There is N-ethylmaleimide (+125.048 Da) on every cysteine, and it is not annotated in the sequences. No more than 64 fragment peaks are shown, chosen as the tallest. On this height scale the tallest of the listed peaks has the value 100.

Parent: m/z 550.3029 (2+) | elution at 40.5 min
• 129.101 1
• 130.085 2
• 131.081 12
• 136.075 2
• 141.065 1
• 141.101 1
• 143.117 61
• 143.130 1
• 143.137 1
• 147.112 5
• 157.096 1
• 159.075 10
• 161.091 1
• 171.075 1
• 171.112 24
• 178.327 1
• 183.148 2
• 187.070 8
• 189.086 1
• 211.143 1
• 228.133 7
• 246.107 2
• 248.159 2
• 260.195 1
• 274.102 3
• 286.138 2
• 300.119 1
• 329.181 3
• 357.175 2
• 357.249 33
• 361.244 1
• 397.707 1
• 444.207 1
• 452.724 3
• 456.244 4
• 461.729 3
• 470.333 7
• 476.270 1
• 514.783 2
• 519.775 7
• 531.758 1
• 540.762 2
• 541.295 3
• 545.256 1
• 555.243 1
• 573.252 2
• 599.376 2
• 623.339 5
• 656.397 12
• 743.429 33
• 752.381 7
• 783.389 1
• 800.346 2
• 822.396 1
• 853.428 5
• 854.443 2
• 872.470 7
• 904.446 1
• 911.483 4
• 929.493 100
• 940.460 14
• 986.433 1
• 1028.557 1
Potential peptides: {"AVGESGEIPIK": "99%"}
Modified residues: none
Chemical formula: C48H82N12O17
Calculated monoisotopic mass: 1098.5921 Da
Mass error: -0.8 ppm
Bonds covered: 10 of 10
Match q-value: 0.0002
Residues the ladder does not order: none
Fragment matches: [(129.101, "y1-18"), (130.085, "y1-17"), (143.117, "a2"), (147.112, "y1"), (157.096, "VG internal"), (159.075, "GE-28 internal"), (171.112, "b2"), (183.148, "IP-28 internal"), (187.070, "GE internal"), (211.143, "IP internal"), (228.133, "b3"), (260.195, "y2"), (274.102, "GES internal"), (286.138, "VGE internal"), (329.181, "a4"), (357.175, "b4"), (357.249, "y3"), (444.207, "b5"), (456.244, "y9-18^2"), (470.333, "y4"), (514.783, "y10^2"), (541.295, "prec-18^2"), (599.376, "y5"), (656.397, "y6"), (743.429, "y7"), (822.396, "b9-18"), (872.470, "y8"), (911.483, "y9-18"), (929.493, "y9"), (1028.557, "y10")]

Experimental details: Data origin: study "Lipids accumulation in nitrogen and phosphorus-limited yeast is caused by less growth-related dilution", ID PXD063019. The study covers Yarrowia lipolytica and Rhodotorula toruloides. Recorded for this sample: strain: IFO0880; material: cells; method: label-free data-dependent acquisition, Orbitrap Fusion Lumos. Proteins were digested with trypsin. Frag. method: HCD.